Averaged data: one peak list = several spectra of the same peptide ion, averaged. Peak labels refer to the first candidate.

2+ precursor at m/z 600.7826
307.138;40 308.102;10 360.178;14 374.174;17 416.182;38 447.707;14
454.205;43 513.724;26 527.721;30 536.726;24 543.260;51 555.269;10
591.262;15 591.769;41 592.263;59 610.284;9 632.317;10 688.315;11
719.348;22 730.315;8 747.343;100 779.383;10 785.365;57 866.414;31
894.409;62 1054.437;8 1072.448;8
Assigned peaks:
mz,ion
307.14,y2
454.21,y3
591.26,y4
688.32,y5
785.37,y6
543.26,y9++
416.18,b4
610.28,b6
747.34,b7
374.17,b7++
894.41,b8
447.71,b8++
1054.44,b9
527.72,b9++
730.32,b7-NH3
719.35,a7
866.41,a8
591.77,prec-H2O++
592.26,prec-NH3++
308.10,int(FC[Carbamidomethyl])
Proposed peptide: N[Deamidated]GSRPPHFC[Carbamidomethyl]K [very strong]
Calculated monoisotopic mass: 1199.5506 Da
Explained intensity: 87%
Backbone bonds with an ion: 7 of 9
Order taken from the database: G2-R4

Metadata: The specimen is from Zea mays. Fragmentation = CID.